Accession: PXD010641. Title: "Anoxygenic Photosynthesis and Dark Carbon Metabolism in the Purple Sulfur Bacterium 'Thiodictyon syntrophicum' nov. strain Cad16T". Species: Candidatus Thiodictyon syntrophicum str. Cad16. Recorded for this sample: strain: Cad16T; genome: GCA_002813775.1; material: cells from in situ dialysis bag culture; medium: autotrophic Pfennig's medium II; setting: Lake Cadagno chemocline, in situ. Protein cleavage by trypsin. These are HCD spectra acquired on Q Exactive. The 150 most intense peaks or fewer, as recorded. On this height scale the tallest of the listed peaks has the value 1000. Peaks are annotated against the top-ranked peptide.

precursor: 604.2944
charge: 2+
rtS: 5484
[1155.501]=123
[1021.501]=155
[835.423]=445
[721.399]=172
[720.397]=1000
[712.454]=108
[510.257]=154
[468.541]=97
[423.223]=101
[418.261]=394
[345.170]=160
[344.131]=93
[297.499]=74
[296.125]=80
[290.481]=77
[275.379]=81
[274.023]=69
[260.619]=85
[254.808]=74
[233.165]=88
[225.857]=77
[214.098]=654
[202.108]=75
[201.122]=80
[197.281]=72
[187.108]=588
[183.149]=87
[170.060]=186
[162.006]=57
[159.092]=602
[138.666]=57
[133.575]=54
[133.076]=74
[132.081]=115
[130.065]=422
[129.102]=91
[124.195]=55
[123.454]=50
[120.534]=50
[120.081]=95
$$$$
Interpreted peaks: 120.08 immonium F, 129.10 y1-H2O, 159.09 immonium W, 345.17 a2, 423.22 y3, 510.26 y4, 720.40 y6, 721.40 y6+i, 835.42 y7, 1021.50 y8
Leading candidate: WWDPLSEFK - 0.99
Calculated monoisotopic mass: 1206.5710 Da | Precursor error: +2.7 ppm | Matched intensity: 41% | Bonds covered: 5 of 8 | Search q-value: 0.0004 | From protein: Ubiquinone biosynthesis O-methyltransferase (ubiG, A0A2K8U9Z5) | Location: 29-37 | Taxon: Candidatus Thiodictyon | Precursor neutral mass: 1206.574 Da | Order taken from the database: P4-L5, E7-K9